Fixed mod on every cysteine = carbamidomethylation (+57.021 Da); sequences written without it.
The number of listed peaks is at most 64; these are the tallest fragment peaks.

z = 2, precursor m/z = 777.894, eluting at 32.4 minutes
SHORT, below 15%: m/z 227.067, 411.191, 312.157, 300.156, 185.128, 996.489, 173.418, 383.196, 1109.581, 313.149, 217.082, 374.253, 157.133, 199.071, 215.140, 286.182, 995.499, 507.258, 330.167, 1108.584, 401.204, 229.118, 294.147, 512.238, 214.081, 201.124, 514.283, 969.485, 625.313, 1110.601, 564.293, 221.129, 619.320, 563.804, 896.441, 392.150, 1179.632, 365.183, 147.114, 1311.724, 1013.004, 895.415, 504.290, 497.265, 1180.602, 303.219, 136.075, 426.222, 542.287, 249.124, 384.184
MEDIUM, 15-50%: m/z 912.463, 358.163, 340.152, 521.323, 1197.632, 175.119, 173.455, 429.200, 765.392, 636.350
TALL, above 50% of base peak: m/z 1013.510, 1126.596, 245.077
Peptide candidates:
* EDLALTFEDFAKR [99%]
Modified residues: none
Theoretical neutral mass: 1553.7726 Da
Explained intensity: 84%
Backbone bonds with an ion: 11 of 12
Protein match: ABC transporter, solute-binding protein (HMPREF0397_0121, D5RA86)
Location: 156-168
Precursor neutral mass: 1553.773 Da
Interpreted peaks: y(1) 175.119, y(2) 303.219, y(3) 374.253, y(4) 521.323, y(5) 636.350, y(6) 765.392, y(6) 2+ 383.196, y(7) 912.463, y(8) 1013.510, y(8) 2+ 507.258, y(9) 1126.596, y(9) 2+ 563.804, y(10) 1197.632, b(2) 245.077, b(3) 358.163, b(4) 429.200, b(5) 542.287, y(4)-NH3 504.290, y(5)-NH3 619.320, y(8)-H2O 995.499, y(8)-NH3 996.489, y(9)-H2O 1108.584, y(10)-H2O 1179.632, y(10)-NH3 1180.602, b(2)-H2O 227.067, b(3)-H2O 340.152, b(4)-H2O 411.191, a(2) 217.082, a(3) 330.167, a(4) 401.204, int. LA-CO 157.133, int. LA 185.128, int. DL-CO 201.124, int. LT 215.140, int. TF-CO 221.129, int. DL 229.118, int. TF 249.124, int. DLA 300.156, int. FED 392.150, y(9)-H2O M+1 1109.581

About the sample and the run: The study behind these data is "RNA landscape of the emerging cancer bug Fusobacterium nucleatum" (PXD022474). Biological source: Fusobacterium nucleatum subsp. nucleatum ATCC 23726. The digestion used trypsin. Data were collected with HCD fragmentation on Orbitrap Fusion.